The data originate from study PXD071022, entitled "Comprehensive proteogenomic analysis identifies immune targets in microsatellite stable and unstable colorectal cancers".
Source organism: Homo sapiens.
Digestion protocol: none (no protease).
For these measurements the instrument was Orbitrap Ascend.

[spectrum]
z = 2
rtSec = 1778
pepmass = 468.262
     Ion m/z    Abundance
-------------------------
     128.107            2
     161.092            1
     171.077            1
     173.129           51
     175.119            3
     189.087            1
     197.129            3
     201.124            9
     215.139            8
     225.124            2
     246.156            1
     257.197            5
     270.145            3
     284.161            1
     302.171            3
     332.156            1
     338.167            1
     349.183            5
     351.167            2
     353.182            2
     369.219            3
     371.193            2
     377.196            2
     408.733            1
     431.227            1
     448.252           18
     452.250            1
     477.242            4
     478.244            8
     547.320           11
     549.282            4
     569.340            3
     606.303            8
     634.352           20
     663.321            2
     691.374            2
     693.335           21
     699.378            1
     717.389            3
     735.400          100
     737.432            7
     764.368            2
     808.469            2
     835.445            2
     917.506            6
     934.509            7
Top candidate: TVTSVVSSR, 99%
PTMs: none; Formula: C38H70N12O15; Theoretical neutral mass: 934.5084 Da; Explained intensity: 67%; Backbone bonds with an ion: 6 of 8; Organism: Homo sapiens; Measured neutral mass: 934.509 Da; Order not fixed by the main ion series: T1-V2
Peak annotations: 175.119 [y1+ +R], 349.183 [y3+ +SS], 448.252 [y4+ +V], 547.320 [y5+ +V], 634.352 [y6+ +S], 735.400 [y7+ +T], 201.124 [b2+ +TV], 302.171 [b3+ +T], 332.156 [y3-NH3+], 431.227 [y4-NH3+], 717.389 [y7-H2O+], 408.733 [y8-H2O++], 284.161 [b3-H2O+], 371.193 [b4-H2O+], 173.129 [a2+], 161.092 [internal TS-CO], 171.077 [internal TS-H2O], 189.087 [internal TS]